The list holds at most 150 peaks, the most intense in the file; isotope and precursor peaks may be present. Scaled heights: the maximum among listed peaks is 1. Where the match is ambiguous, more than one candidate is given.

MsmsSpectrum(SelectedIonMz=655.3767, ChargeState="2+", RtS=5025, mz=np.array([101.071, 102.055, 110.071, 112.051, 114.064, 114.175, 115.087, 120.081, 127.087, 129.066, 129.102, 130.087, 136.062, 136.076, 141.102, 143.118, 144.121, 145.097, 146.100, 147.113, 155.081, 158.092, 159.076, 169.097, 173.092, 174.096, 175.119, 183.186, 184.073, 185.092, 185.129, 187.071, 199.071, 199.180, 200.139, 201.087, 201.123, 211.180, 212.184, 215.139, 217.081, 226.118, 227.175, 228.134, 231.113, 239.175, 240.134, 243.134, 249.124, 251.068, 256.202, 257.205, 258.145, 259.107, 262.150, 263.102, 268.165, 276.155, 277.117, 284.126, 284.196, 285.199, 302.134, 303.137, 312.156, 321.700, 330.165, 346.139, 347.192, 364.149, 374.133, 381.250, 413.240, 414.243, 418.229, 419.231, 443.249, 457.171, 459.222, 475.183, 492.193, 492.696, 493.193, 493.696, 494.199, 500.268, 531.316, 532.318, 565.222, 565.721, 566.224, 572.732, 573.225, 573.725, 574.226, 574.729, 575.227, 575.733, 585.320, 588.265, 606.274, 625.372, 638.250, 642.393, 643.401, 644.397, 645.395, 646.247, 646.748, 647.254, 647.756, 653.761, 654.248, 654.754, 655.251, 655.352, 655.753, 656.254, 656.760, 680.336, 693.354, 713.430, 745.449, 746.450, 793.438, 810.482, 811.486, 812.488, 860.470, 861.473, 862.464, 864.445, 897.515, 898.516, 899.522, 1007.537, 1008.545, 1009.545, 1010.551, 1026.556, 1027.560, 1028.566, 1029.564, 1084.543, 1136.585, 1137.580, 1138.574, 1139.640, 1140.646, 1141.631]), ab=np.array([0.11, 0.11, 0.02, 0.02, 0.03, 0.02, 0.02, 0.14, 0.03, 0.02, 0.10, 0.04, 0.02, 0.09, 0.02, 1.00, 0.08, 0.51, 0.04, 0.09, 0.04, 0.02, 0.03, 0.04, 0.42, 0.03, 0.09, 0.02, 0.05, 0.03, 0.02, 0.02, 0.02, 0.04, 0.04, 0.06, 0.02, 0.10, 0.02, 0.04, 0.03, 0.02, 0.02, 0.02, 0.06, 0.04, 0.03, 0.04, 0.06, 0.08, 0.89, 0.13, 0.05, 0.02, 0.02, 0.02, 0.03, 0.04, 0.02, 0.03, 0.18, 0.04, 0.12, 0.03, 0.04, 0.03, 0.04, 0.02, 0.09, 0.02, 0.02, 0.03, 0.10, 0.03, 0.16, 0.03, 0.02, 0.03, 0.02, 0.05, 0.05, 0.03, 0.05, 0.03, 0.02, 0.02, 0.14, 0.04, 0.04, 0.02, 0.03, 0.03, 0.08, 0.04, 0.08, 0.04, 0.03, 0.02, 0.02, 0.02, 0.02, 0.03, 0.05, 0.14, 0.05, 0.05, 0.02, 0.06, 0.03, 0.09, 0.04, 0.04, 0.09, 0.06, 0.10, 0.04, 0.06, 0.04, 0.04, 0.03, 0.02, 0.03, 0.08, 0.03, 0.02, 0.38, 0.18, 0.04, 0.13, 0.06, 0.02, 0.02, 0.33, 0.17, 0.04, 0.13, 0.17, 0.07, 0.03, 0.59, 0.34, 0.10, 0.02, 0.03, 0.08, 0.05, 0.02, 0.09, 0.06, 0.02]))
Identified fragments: a1 at 143.12 | a2 at 256.20 | y10 at 1026.56 | y8 at 810.48 | y10 iso1 at 1027.56 | y9 at 897.52 | b2 at 284.20 | y8 iso1 at 811.49 | y9 iso1 at 898.52 | y10-H2O at 1008.55 | y6 at 642.39 | a2 iso1 at 257.21 | immonium E at 102.06 | b3 at 413.24 | y10 iso2 at 1028.57 | y1 at 175.12 | y11 at 1139.64 | a1 iso1 at 144.12 | y10-H2O iso1 at 1009.55 | y11 iso1 at 1140.65 | y6 iso1 at 643.40 | y9 iso2 at 899.52 | PG internal at 155.08 | IES internal at 330.17 | IES-H2O internal at 312.16 | IE-CO internal at 215.14 | y8 iso2 at 812.49 | b2 iso1 at 285.20 | PA internal at 169.10 | II-CO internal at 199.18 | IE internal at 243.13 | y7 at 713.43 | PGI internal at 268.17 | y6-NH3 at 625.37 | ES internal at 217.08 | b3 iso1 at 414.24 | y10-H2O iso2 at 1010.55 | PGII internal at 381.25 | SP internal at 185.09 | y6^2+ at 321.70 | PG-CO internal at 127.09 | b4 at 500.27 | PA-CO internal at 141.10 | ES-H2O internal at 199.07 | II internal at 227.18 | y2 at 262.15 | IS internal at 201.12 | APG internal at 226.12 | y1-NH3 at 158.09 | y10 iso3 at 1029.56
Match: [Carbamidomethyl]-LIESPAPGIISR, 80%
Neutral mass: 1308.739 Da

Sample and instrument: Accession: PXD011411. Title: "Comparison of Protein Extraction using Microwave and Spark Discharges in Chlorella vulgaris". The analysed material came from Chlorella vulgaris. The study compares protein extraction from the green alga Chlorella vulgaris by classical microwave treatment and by a self-developed spark discharge (plasma), and looks at protein modifications to judge which method is gentler. Proteins were recovered from the supernatant and the pellet, processed either directly after treatment or after 2 h incubation on ice. Sample details: material: whole cells; treatment: spark discharge; extract: pellet; time: directly processed. The proteins had been digested by trypsin. Recorded with HCD fragmentation (instrument: Q Exactive).